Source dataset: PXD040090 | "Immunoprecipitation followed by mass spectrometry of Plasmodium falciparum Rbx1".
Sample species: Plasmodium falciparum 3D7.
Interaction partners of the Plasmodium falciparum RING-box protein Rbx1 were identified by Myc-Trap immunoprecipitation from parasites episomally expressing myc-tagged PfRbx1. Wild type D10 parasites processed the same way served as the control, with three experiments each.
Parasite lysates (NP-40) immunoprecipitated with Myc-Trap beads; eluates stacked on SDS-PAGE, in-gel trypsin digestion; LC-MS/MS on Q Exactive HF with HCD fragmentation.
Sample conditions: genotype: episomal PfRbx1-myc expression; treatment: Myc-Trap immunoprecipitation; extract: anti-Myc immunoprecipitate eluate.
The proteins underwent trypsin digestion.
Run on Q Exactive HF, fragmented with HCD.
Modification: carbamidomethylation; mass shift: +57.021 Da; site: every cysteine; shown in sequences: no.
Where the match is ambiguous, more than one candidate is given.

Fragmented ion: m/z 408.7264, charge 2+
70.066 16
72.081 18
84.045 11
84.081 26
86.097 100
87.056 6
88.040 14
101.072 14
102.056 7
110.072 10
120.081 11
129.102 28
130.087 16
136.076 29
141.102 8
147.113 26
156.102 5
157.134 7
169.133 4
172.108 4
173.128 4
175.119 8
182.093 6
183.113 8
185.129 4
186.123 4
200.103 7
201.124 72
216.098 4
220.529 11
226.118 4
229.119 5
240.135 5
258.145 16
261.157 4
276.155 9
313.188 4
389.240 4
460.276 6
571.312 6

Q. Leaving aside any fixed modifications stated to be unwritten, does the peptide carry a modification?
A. The answer is no.

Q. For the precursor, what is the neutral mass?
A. 815.438 Da, calculated as (m/z − 1.00728) × 2.

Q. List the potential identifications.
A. DLQAIEK
Probability: 85%

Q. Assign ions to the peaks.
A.
Imm-E-H2O 84.05
Imm-K-NH3 84.08
Imm-L/I 86.10
a1 88.04
Imm-Q 101.07
Imm-E 102.06
y1-H2O 129.10
y1-NH3 130.09
y1 147.11
int(AI-CO) 157.13
int(QA-CO) 172.11
int(AI) 185.13
int(QA) 200.10
a2 201.12
b2 229.12
y2-H2O 258.15
y2 276.16
int(LQA) 313.19
y3 389.24
y4 460.28
y5-NH3 571.31